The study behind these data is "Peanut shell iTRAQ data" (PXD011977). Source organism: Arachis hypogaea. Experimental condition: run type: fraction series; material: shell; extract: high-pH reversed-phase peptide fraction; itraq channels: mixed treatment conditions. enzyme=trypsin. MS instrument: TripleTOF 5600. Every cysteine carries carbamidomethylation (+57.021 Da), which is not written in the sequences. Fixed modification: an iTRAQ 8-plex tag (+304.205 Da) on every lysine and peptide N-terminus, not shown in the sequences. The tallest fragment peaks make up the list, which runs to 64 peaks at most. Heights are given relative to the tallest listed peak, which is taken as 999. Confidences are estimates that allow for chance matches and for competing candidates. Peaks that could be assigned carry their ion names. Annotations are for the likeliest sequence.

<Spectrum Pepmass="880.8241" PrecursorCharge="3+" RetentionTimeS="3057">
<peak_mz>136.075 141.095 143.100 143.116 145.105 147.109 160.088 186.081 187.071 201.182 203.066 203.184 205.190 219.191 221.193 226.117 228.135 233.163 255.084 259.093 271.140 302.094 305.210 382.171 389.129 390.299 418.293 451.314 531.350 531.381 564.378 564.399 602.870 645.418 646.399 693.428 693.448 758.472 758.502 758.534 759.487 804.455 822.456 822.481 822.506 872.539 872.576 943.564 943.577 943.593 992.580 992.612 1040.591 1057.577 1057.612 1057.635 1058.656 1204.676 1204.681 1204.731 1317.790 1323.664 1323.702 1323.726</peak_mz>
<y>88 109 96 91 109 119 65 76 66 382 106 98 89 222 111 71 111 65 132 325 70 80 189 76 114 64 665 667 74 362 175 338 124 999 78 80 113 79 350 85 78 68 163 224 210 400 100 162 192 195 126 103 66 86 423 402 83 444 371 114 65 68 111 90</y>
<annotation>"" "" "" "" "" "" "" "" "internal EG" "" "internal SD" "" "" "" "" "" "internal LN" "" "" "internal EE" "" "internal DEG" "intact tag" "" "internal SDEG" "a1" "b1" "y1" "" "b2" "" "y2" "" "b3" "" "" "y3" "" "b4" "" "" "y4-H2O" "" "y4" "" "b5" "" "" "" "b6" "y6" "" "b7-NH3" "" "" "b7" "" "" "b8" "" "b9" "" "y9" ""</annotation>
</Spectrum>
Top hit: LLNINANFISDEGIEELK
Probability: 99%
Calculated monoisotopic mass: 2639.4632 Da | Matched intensity: 56% | Bond coverage: 14 of 17 | Residues the ladder does not order: S10-E12, G13-I14